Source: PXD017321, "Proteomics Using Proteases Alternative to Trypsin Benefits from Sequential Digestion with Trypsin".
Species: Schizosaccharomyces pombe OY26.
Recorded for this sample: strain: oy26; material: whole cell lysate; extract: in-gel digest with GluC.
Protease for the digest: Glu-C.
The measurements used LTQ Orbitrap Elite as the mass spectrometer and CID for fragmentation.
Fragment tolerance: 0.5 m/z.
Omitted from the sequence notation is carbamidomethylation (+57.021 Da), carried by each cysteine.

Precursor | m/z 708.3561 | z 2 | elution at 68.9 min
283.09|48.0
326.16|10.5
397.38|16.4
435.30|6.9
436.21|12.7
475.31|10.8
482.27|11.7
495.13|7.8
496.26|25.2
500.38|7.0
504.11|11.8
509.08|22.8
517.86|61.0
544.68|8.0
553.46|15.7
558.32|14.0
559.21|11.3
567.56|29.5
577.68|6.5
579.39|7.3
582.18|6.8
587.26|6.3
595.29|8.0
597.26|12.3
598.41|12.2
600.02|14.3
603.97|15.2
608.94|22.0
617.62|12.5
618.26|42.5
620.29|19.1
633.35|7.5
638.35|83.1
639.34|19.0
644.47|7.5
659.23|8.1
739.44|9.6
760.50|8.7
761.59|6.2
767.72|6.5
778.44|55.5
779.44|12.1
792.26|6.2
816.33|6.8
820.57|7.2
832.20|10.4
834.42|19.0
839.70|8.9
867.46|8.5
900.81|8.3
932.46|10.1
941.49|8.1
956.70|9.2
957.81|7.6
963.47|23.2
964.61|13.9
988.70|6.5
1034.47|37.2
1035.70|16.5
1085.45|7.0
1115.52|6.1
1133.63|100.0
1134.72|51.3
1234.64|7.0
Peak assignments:
283.09  y2 +TY
582.18  y5 +EAV
778.44  y7 +PV
941.49  y8 +Y
1085.45  y10 +GS
475.31  b5
638.35  b6 +Y
834.42  b8 +PV
963.47  b9 +E
482.27  b9 2+
1034.47  b10 +A
517.86  b10 2+
1133.63  b11 +V
1234.64  b12 +T
435.30  y4-H2O
436.21  y4-NH3
620.29  b6-H2O
816.33  b8-H2O
1115.52  b11-H2O
639.34  b6 iso1
779.44  y7 iso1
964.61  b9 iso1
1134.72  b11 iso1
Interpretation: TTKGSYPVEAVTY (99%)
Modifications: none | Formula: C64H98N14O22 | Monoisotopic mass: 1414.6980 Da | Precursor error: -0.3 ppm | Cleavages seen: 8 of 12 | Source protein: Pyruvate kinase (pyk1, Q10208) | Protein positions: 342-354 | Precursor neutral mass: 1414.698 Da | Specificity: one end was not made by the enzyme | Order not shown by the fragments: T1-K3, G4-S5, P7-V8